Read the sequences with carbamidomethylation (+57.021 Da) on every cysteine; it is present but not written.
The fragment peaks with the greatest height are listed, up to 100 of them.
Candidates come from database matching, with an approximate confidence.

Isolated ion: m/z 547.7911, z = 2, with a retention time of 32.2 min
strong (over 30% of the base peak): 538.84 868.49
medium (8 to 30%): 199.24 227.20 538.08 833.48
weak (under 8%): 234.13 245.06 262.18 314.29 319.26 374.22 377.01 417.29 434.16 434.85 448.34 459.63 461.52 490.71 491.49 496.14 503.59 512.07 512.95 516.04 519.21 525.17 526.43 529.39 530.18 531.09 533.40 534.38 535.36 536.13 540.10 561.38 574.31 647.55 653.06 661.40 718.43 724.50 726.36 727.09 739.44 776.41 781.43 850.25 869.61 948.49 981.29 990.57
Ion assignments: 262.18 is y2, 448.34 is y4, 561.38 is y5, 724.50 is y6, 781.43 is y7, 868.49 is y8, 434.85 is y8++, 227.20 is b2, 534.38 is b5, 833.48 is b8, 948.49 is b9, 199.24 is a2, 538.84 is p-H2O++, 869.61 is y8 M+1
Best candidate: LISGYLEGDK
Conf.: 99%
Modifications: none | Elemental formula: C49H79N11O17 | Theoretical neutral mass: 1093.5655 Da | Error: +1.9 ppm | Backbone bonds with an ion: 7 of 9 | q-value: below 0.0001 | Measured neutral mass: 1093.568 Da

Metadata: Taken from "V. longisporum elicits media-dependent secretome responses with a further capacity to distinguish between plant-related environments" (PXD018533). The sample analysed here came from Verticillium longisporum. Sample details: strain: Vl43; material: culture supernatant (exoproteome); medium: simulated xylem medium; time: 4 days in test medium after 4 days pre-culture. Digestion was done with trypsin. Acquisition details: instrument LTQ Orbitrap Velos, fragmentation CID. Fragment tolerance: 0.5 m/z.